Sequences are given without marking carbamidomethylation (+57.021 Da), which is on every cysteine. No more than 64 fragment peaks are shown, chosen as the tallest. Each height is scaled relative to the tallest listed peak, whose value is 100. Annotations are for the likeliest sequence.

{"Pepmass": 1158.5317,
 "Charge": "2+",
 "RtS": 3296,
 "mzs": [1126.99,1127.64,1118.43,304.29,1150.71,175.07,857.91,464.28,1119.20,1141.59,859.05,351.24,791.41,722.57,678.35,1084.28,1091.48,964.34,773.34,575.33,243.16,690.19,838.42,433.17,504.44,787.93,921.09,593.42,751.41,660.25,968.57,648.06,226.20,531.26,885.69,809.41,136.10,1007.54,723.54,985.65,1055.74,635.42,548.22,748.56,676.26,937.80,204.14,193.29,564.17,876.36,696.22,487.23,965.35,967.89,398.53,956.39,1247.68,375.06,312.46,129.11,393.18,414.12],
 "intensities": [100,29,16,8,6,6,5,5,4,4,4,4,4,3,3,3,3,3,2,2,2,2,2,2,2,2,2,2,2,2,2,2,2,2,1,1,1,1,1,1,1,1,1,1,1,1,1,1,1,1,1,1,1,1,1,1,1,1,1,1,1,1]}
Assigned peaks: 175.07 (y(1)); 304.29 (y(2)); 575.33 (y(5)); 722.57 (y(6)); 964.34 (y(16)^2); 243.16 (b(2)); 1118.43 (y(9)-H2O); 723.54 (y(6)+i)
Top hit: NQM(ox)SAYVELQEREFAAEER (99%)
Precursor error: +0.0 ppm; Intensity explained: 15%; Bond coverage: 6 of 18; Protein: Isocitrate lyase (icl, I7G4E1); Location: 368-386

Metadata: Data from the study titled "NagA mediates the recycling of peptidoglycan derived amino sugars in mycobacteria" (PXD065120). Biological source: Mycolicibacterium smegmatis. Recorded for this sample: material: whole cells; medium: Middlebrook 7H9; time: mid-exponential phase (OD600 0.8); genotype: wild type. Proteins were subjected to digestion with trypsin. The mass spectrometer used for acquisition was Orbitrap Fusion. Fragment m/z values are accurate only to about 0.5.